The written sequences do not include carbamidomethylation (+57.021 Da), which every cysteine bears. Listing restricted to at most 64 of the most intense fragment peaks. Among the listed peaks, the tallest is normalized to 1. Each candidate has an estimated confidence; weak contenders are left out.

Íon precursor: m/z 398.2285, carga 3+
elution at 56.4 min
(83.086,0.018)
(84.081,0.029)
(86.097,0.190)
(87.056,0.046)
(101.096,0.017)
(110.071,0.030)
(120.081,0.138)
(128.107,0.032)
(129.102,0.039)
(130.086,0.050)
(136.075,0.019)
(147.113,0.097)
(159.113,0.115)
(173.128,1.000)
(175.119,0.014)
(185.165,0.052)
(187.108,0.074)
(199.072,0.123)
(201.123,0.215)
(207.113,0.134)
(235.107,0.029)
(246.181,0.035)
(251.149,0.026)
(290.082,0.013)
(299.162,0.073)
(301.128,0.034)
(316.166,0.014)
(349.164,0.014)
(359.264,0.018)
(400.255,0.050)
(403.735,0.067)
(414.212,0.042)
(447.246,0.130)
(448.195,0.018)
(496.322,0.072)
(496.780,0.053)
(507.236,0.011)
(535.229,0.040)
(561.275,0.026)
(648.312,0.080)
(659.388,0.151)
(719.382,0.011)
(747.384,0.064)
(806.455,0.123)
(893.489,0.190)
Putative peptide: SLVSFYHLVK (near certain)
Mods: none
Formula: C58H89N13O14
Precursor mass error: -1.3 ppm
Explained intensity: 83%
Backbone bonds with an ion: 8 of 9
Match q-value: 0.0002
Species: Synechocystis sp.
Explained peaks:
84.08	Imm-K-NH3
86.10	Imm-L/I
110.07	Imm-H
120.08	Imm-F
129.10	y1-H2O
130.09	y1-NH3
136.08	Imm-Y
147.11	y1
159.11	int(VS-CO)
173.13	a2
187.11	int(VS)
201.12	b2
207.11	int(SF-CO)
235.11	int(SF)
246.18	y2
251.15	int(HL)
301.13	int(YH)
359.26	y3
403.74	y6^2
414.21	int(YHL)
447.25	y7^2
448.20	int(FYH)
496.32	y4
496.78	y8^2
535.23	int(SFYH)
659.39	y5
806.46	y6
893.49	y7

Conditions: The analysed material came from Synechocystis sp. PCC 6803 substr. GT-S. Proteins were digested with trypsin. Analysis was carried out on Q Exactive HF.